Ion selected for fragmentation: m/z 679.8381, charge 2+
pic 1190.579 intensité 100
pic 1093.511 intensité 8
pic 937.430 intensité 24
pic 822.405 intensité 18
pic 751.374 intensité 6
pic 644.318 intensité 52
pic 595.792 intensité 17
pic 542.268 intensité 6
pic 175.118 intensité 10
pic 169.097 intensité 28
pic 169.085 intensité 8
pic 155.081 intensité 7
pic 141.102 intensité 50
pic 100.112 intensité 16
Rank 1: APPGVDAAAYEAAR
Assignment confidence: 0.99
Elemental formula: C59H91N17O20
Mass error: -0.7 ppm
Cleavages seen: 7 of 13
Protein's organism: Chlamydomonas reinhardtii
Precursor neutral mass: 1357.662 Da
Fragment annotation: 175.12 = y1, 751.37 = y7, 822.41 = y8, 937.43 = y9, 1093.51 = y11, 1190.58 = y12, 595.79 = y12++, 644.32 = y13++, 169.10 = b2, 141.10 = a2, 155.08 = int. PG

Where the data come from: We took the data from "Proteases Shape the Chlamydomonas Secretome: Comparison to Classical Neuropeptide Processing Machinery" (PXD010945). The sample was obtained from Chlamydomonas reinhardtii. Sample conditions: material: soluble secretome of mating gametes; extract: SDS-PAGE gel slice, tryptic digest. enzyme=trypsin. The experiment used Orbitrap Fusion as its mass spectrometer.